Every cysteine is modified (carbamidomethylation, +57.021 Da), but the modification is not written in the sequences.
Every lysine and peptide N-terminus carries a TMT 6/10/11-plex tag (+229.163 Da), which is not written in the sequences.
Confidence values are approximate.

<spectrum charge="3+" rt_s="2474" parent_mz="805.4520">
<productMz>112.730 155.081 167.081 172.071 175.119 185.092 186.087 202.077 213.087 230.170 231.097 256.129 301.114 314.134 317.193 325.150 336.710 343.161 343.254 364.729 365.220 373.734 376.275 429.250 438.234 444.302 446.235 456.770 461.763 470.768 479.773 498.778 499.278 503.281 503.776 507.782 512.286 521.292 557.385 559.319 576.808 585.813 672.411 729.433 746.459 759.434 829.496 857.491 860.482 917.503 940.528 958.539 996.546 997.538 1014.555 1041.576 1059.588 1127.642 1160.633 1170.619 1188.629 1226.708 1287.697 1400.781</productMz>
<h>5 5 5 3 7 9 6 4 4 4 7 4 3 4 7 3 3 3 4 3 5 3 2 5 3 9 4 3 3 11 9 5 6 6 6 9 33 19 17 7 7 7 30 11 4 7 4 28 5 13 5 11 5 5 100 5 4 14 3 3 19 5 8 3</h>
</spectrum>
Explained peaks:
y1 +R	175.119
y3 +AA	317.193
y4 +E	446.235
y5 +L	559.319
y7 +SI	759.434
y8 +T	860.482
y9 +G	917.503
y10 +P	1014.555
y10^2+	507.782
y11 +L	1127.642
y12 +V	1226.708
b1 +I	343.254
b2 +T	444.302
b3 +I	557.385
b4 +D	672.411
b5 +G	729.433
b6 +Q	857.491
b7 +T	958.539
b8 +T	1059.588
b9 +E	1188.629
b10 +V	1287.697
b11 +L	1400.781
y10-H2O	996.546
y10-NH3	997.538
y10-H2O^2+	498.778
b7-H2O	940.528
b8-H2O	1041.576
b9-H2O	1170.619
a6	829.496
a9	1160.633
internal PG	155.081
internal GQ	186.087
internal TE-H2O	213.087
internal TE	231.097
internal PGT	256.129
internal DGQ	301.114
internal PGTS	343.161
intact tag	230.170
y10-H2O^2+ isotope	499.278
Assignment: ITIDGQTTEVLPGTSILEAAR (firm)
Modified residues: only the fixed ones
Calculated mass: 2413.3267 Da
Precursor mass error: +3.1 ppm
Matched intensity: 71%
Backbone bonds with an ion: 18 of 20
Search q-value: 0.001

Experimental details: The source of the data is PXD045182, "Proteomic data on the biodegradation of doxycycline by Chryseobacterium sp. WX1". Source organism: Chryseobacterium sp. P567. Conditions of this sample: strain: WX1; material: cells; time: 24 h; medium: doxycycline degradation medium. Enzymatic digestion was performed using trypsin. Peptides were fragmented with HCD and the spectra were recorded on Orbitrap Exploris 480.